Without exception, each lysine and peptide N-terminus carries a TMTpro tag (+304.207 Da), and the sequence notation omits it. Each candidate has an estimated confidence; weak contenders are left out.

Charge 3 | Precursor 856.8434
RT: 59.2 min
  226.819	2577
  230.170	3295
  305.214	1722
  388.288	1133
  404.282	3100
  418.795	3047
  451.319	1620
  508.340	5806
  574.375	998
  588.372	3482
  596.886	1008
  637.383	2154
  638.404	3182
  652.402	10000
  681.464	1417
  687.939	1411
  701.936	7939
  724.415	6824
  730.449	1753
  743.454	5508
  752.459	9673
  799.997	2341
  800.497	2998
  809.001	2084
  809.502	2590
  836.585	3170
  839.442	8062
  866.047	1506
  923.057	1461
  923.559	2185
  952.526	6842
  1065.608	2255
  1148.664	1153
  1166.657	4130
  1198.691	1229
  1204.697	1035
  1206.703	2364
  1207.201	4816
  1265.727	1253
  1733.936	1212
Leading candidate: VKPNQQVTIIDSEGK
Probability correct: 99%
Modified residues: only the fixed ones | Theoretical neutral mass: 2567.5104 Da | Precursor mass error: -0.8 ppm | Share of listed intensity explained: 77% | Order not shown by the fragments: P3-Q5
Assigned peaks:
652.402 → b6++
752.459 → b8++
839.442 → y5+
701.936 → b7++
952.526 → y6+
724.415 → y4+
508.340 → y2+
743.454 → b8-H2O++
1166.657 → y8+
588.372 → b5++
836.585 → b2+
404.282 → b1+
418.795 → b2++
800.497 → b9-H2O++ M+1
809.502 → b9++ M+1
799.997 → b9-H2O++
1065.608 → y7+
923.559 → b11++ M+1
637.383 → y3+
809.001 → b9++
305.214 → whole tag
451.319 → y1+
923.057 → b11++
1265.727 → y9+

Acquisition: The protease used was trypsin. Mass spectrometer used: Orbitrap Fusion Lumos.